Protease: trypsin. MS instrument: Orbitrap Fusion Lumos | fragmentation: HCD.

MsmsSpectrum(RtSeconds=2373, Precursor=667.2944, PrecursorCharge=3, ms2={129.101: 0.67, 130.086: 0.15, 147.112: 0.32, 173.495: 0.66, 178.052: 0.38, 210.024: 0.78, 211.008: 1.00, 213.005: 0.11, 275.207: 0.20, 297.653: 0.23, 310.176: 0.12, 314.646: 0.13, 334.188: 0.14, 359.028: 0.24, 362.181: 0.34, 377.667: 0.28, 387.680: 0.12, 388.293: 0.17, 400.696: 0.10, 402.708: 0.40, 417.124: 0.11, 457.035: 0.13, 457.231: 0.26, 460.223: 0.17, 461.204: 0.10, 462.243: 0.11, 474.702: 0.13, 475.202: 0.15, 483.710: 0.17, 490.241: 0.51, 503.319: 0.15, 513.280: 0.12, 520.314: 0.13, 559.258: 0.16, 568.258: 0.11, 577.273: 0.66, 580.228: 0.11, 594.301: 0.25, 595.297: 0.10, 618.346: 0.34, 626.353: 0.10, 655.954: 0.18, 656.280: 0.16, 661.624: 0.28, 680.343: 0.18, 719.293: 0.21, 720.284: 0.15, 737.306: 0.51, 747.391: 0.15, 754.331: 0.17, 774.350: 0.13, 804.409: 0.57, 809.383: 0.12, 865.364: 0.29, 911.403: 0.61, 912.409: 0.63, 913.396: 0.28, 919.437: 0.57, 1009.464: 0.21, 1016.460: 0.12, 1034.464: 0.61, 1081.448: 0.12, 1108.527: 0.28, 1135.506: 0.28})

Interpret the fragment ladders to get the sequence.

The 3+ precursor at m/z 667.2944 corresponds to a neutral mass of 1998.861 Da.

Stepping through the y ions from the C-terminus, beginning from water plus a proton (19.018):
y1 147.112: +128.094 = K
y2 275.207: +128.095 = K
y3 388.293: +113.086 = L/I
y4 503.319: +115.026 = D
y5 618.346: +115.027 = D
y6 747.391: +129.045 = E
y7 804.409: +57.018 = G
y8 919.437: +115.028 = D
y9 1034.464: +115.027 = D
y10 1135.506: +101.042 = T
Difference between MH+ and the last y ion: 864.36 = residues not identified by this step

The b series goes from the N-terminus, and its starting value is a proton (1.007):
b 362.181: +361.174 = residues not identified by this step
b 490.241: +128.060 = Q
b 577.273: +87.032 = S
b 737.306: +160.033 = C(+57.02)
b 865.364: +128.058 = Q
b 1081.448: +216.084 = a gap that may be D + T, or E + S (this step gives no order)

Sequence with mass gaps: (361.174 Da)QSC(cam)QTDDGEDDLKK. Read L as L or I.

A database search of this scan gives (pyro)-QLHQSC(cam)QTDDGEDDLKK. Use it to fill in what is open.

(pyro)-QLH weighs 361.175, for the gap of 361.174.
Calculated mass 1998.859 Da; observed 1998.861 Da.

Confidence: 0.99
Peak labels: 147.112: y1 +K | 275.207: y2 +K | 388.293: y3 +L | 503.319: y4 +D | 618.346: y5 +D | 747.391: y6 +E | 804.409: y7 +G | 402.708: y7^2 | 919.437: y8 +D | 460.223: y8^2 | 1034.464: y9 +D | 1135.506: y10 +T | 568.258: y10^2 | 362.181: b3 +(pyro)-QLH | 490.241: b4 +Q | 577.273: b5 +S | 737.306: b6 +C(cam) | 865.364: b7 +Q | 483.710: b8^2 +T | 1081.448: b9 +D | 129.101: y1-18 | 130.086: y1-17 | 1016.460: y9-18 | 559.258: b5-18 | 719.293: b6-18 | 720.284: b6-17 | 474.702: b8-18^2 | 475.202: b8-17^2 | 334.188: a3 | 462.243: a4 | 661.624: prec-17^3 | 417.124: internal-DDGE